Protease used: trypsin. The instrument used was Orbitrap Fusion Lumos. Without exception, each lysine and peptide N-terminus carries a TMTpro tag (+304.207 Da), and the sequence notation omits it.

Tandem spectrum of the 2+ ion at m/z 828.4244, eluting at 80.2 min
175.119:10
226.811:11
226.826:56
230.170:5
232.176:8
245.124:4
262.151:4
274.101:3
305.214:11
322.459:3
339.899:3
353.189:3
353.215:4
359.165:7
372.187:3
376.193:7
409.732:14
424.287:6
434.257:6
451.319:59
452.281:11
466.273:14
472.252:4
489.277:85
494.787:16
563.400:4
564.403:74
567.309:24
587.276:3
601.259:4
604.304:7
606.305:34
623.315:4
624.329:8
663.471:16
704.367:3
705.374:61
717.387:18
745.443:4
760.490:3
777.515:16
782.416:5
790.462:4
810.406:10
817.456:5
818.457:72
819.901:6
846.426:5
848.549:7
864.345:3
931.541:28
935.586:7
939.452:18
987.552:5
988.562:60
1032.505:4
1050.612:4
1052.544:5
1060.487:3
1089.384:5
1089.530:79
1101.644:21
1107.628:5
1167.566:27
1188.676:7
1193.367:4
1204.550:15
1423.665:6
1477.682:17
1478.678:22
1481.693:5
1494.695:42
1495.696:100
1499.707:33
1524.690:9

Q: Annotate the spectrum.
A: {"175.119": "y1+ +R", "262.151": "y2+ +S", "376.193": "y3+ +N", "489.277": "y4+ +I", "604.304": "y5+ +D", "717.387": "y6+ +L", "846.426": "y7+ +E", "1032.505": "y8+ +W", "1089.530": "y9+ +G", "1204.550": "y10+ +N[Deamidated]", "452.281": "b1+ +F", "567.309": "b2+ +N[Deamidated]", "624.329": "b3+ +G", "810.406": "b4+ +W", "939.452": "b5+ +E", "1052.544": "b6+ +L", "1167.566": "b7+ +D", "245.124": "y2-NH3+", "359.165": "y3-NH3+", "472.252": "y4-NH3+", "587.276": "y5-NH3+", "424.287": "a1+", "782.416": "a4+", "819.901": "precursor-NH3++", "305.214": "intact tag"}

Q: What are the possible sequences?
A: FN[Deamidated]GWELDINSR
Conf.: high, 99%
Other contenders: none in contention

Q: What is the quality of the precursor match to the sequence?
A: The theoretical value, m/z 828.4211, yields a relative error of +4.0 ppm.